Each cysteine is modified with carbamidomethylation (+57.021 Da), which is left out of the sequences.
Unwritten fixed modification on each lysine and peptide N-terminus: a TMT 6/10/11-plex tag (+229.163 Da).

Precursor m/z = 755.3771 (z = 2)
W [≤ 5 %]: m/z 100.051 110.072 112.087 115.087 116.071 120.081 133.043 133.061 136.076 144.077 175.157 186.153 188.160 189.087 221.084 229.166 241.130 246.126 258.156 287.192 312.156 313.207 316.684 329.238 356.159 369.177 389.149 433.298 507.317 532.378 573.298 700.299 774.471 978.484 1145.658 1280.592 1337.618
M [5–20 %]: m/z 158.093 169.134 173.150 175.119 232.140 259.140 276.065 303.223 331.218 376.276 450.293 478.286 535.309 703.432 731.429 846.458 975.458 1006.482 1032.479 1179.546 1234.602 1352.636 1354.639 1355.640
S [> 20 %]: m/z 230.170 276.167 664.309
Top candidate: TFGPVDCLDTR (firm, 99%)
Formula: C62[13C]4H105N16[15N]O21S
Theoretical neutral mass: 1508.7496 Da
Mass error: -6.6 ppm
Bonds covered: 8 of 10
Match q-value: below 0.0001
Protein: Pyruvate carboxylase (pcxa, A0A0R4IFJ4)
Position in protein: 1028-1038
Protein's organism: Danio rerio
Observed mass: 1508.740 Da
Explained peaks:
y2+ 276.167
intact tag 230.170
y5+ 664.309
b3+ 535.309
b6+ 846.458
b1+ 331.218
y1+ 175.119
a1+ 303.223
b2+ 478.286
y1-NH3+ 158.093
b5+ 731.429
y2-NH3+ 259.140
b9+ 1234.602
a5+ 703.432
y10+ 1179.546
y9+ 1032.479
internal DC 276.065
a2+ 450.293
b7+ 1006.482
y8+ 975.458
internal PVD 312.156
immonium F 120.081
internal PVDCLD 700.299
y2-H2O+ 258.156
internal DCL 389.149
immonium R-NH3 112.087
a3+ 507.317
immonium C(cam) 133.043
internal GPVD 369.177

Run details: Species: Danio rerio. Sample details: material: testis; time: 21 days exposure. Proteins were proteolysed with trypsin. These spectra were measured on Q Exactive.